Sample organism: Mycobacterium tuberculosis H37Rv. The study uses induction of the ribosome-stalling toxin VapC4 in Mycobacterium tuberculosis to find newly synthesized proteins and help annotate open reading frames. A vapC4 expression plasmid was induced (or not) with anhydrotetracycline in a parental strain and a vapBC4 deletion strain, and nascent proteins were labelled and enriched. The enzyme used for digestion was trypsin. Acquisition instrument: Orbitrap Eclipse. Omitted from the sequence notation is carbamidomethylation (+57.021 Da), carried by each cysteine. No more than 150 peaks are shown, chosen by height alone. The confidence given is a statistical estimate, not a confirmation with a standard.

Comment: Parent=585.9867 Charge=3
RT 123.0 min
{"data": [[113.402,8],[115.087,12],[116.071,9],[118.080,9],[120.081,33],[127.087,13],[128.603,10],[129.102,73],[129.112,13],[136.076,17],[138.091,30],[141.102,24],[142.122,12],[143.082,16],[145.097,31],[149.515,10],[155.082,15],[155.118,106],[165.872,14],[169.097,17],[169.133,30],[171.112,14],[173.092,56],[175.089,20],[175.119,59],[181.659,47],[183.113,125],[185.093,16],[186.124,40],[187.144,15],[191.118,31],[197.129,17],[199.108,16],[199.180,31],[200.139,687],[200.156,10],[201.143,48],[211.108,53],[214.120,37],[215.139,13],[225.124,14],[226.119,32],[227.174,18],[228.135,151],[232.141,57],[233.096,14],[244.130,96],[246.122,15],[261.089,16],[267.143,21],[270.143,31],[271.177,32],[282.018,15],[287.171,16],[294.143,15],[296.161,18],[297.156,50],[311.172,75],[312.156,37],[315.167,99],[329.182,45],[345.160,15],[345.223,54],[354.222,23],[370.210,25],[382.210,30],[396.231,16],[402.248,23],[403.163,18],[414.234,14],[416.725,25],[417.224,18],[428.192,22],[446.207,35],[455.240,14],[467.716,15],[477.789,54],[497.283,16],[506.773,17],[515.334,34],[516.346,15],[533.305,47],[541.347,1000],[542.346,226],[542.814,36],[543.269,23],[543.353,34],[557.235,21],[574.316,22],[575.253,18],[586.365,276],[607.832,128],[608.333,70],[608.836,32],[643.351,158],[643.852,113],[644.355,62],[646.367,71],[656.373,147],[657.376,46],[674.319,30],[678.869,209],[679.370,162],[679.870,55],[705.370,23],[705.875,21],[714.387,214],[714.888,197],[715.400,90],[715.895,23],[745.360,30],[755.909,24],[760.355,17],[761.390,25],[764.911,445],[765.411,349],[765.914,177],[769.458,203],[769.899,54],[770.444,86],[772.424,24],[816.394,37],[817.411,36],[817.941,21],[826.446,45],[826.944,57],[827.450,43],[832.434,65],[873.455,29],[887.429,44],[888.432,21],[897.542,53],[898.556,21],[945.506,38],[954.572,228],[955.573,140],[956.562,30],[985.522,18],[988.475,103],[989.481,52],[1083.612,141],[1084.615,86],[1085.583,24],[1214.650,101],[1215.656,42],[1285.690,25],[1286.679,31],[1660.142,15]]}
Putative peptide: NLTAAAMEGKLDPVIGR [0.99]
Modified residues: none
Formula: C75H130N22O24S
Theoretical neutral mass: 1754.9349 Da
Mass error: +1.9 ppm
From protein: ATP-dependent Clp protease ATP-binding subunit ClpC1 (clpC1, P9WPC9)
Location: 177-193
Species: Mycobacterium tuberculosis
Order taken from the database: N1-L2, P13-V14
Labelled peaks:
y(1)+	175.119
y(2)+	232.141
y(3)+	345.223
y(5)+	541.347
y(5)++	271.177
y(6)+	656.373
y(7)+	769.458
y(8)+	897.542
y(9)+	954.572
y(9)++	477.789
y(10)+	1083.612
y(11)+	1214.650
y(11)++	607.832
y(12)+	1285.690
y(12)++	643.351
y(13)++	678.869
y(14)++	714.387
y(15)++	764.911
b(2)+	228.135
b(3)+	329.182
y(10)-H2O++	533.305
y(15)-H2O++	755.909
b(2)-NH3+	211.108
b(3)-H2O+	311.172
b(3)-NH3+	312.156
b(4)-H2O+	382.210
a(2)+	200.139
int AA-CO	115.087
int AA	143.082
int TA-CO	145.097
int TA-H2O	155.082
int PV-CO	169.133
int IG	171.112
int TA	173.092
int GK	186.124
int LT-CO	187.144
int PV	197.129
int AAA	214.120
int LT	215.139
int TAA-H2O	226.119
int ME-CO	233.096
int TAA	244.130
int ME	261.089
int EGK-H2O	297.156
int EGK	315.167
int AAAM	345.160
int AAME	403.163
int GKLD	414.234
int MEGK	446.207
a(2)+ isotope	201.143
y(5)+ isotope	542.346
y(5)+ 2nd isotope	543.353
y(11)++ isotope	608.333
y(11)++ 2nd isotope	608.836
y(12)++ isotope	643.852
y(12)++ 2nd isotope	644.355
y(6)+ isotope	657.376
y(13)++ isotope	679.370
y(13)++ 2nd isotope	679.870
y(14)++ isotope	714.888
y(15)++ isotope	765.411
y(15)++ 2nd isotope	765.914
y(9)+ isotope	955.573
y(10)+ isotope	1084.615
y(11)+ isotope	1215.656